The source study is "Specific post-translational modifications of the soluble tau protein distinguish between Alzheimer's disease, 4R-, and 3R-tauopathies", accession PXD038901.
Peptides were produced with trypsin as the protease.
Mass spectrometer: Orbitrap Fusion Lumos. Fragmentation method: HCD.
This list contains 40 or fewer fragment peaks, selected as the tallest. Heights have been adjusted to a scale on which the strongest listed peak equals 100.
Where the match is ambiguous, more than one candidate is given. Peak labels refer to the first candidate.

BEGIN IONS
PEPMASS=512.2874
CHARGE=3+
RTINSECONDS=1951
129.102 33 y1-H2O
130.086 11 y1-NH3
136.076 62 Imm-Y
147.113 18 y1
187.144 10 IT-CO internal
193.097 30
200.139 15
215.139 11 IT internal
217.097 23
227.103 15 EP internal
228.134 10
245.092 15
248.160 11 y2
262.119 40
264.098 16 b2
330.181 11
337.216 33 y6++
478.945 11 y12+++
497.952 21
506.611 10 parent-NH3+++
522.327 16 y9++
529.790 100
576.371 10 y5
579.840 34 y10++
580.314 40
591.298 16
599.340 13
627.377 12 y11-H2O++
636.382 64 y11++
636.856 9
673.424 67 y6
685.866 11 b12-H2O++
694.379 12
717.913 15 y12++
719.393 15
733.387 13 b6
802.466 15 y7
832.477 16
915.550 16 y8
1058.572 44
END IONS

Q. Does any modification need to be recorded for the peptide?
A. Yes, carbamylation on the N-terminus.

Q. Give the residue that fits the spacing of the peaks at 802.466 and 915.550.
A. Gap of 113.084 observed, consistent with residue mass 113.084 for leucine or isoleucine (L/I).

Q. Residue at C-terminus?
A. Lysine, symbol K.

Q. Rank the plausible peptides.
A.
#1 [Carbamyl]-GYLDKLEPSKITK | 85%